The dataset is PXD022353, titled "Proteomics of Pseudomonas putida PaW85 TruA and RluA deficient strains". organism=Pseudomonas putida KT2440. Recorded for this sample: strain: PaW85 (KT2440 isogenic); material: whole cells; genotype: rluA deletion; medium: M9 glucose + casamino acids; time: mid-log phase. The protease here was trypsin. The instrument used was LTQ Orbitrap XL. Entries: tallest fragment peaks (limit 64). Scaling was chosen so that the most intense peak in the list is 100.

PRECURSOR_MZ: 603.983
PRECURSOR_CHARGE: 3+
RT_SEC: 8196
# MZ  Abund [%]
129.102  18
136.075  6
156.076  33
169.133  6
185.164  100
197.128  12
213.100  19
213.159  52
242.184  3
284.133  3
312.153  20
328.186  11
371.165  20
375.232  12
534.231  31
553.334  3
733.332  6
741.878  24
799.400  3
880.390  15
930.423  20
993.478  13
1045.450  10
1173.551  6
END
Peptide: IVDPVLKDPDAIYSAGH, 99%
PTMs: none | Chemical formula: C82H128N20O26 | Calculated mass: 1808.9309 Da | Backbone bonds with an ion: 10 of 16 | Source protein: Phosphoribosyl-AMP cyclohydrolase (hisI, Q88D15) | Protein positions: 114-130 | Neutral mass: 1808.927 Da | Stretches of unproven order: I1-V2, P4-L6, P9-I12
Assignments: 156.076: y(1), 213.100: y(2), 284.133: y(3), 371.165: y(4), 534.231: y(5), 930.423: y(9), 1045.450: y(10), 1173.551: y(11), 741.878: y(14)^2, 799.400: y(15)^2, 213.159: b(2), 328.186: b(3), 185.164: a(2), 169.133: int. PV-CO, 197.128: int. PV, 242.184: int. LK, 312.153: int. VDP, 553.334: int. PVLKD, 136.075: immonium Y